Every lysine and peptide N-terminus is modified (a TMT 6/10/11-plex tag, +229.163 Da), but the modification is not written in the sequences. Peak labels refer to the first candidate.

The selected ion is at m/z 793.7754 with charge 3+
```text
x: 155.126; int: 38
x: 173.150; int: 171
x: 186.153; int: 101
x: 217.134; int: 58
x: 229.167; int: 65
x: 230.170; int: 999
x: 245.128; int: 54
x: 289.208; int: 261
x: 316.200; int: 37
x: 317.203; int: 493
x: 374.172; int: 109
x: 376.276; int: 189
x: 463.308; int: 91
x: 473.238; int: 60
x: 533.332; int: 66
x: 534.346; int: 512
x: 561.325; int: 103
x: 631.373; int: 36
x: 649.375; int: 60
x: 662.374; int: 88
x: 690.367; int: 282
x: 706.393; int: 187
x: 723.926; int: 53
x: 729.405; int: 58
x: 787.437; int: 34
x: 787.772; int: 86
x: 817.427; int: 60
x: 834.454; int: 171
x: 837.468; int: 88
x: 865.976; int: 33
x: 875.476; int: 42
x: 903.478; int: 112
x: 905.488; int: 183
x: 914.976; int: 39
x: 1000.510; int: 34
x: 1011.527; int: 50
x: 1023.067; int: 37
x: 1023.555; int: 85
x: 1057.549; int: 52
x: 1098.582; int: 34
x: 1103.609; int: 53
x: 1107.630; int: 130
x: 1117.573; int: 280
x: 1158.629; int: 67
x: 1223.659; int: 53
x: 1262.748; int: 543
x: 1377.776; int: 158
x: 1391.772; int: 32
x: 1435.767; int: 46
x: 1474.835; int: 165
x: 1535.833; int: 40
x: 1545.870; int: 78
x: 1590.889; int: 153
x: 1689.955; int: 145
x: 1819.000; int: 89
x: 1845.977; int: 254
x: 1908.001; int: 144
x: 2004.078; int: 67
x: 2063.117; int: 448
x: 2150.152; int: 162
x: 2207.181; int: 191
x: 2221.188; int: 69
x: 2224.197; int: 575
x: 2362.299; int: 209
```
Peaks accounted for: y1 +K 376.276, y2 +S 463.308, y3 +A 534.346, y4 +D 649.375, y5 +G 706.393, y6 +Q 834.454, y7 +A 905.488, y8 +K 1262.748, y9 +D 1377.776, y11 +NV 1590.889, y12 +V 1689.955, y13 +E 1819.000, y15 +PF 2063.117, b1 +S 317.203, b3 +PF 561.325, b4 +E 690.367, b6 +VN 903.478, b8 +VD 1117.573, b9 +K 1474.835, b10 +A 1545.870, b11^2 +Q 837.468, b12^2 +G 865.976, b13 +D 1845.977, y6-17 817.427, y11-17^2 787.437, y15-18^2 1023.067, y15-17^2 1023.555, b9-17^2 729.405, b13-17^2 914.976, a1 289.208, a3 533.332, a4 662.374, p-18^3 787.772, internal-PF-28 217.134, internal-PF 245.128, internal-PFE 374.172, internal-PFEV 473.238, intact tag 230.170
Proposed peptide: SPFEVNVDKAQGDASK
Probability: 99%
Could also be: none
Modified residues: only the fixed ones; Elemental formula: C96[13C]12H174N23[15N]3O33; Calculated mass: 2378.3050 Da; Bond coverage: 14 of 15; Source protein: Filamin B (FLNB, A0A8C0PEU4); Protein positions: 341-356

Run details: Organism of origin: Canis lupus familiaris. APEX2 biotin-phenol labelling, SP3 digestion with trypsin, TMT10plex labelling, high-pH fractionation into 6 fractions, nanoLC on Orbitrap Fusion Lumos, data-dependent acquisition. Experimental condition: strain: MDCK-II. The enzyme used for digestion was trypsin. Run on Orbitrap Fusion Lumos.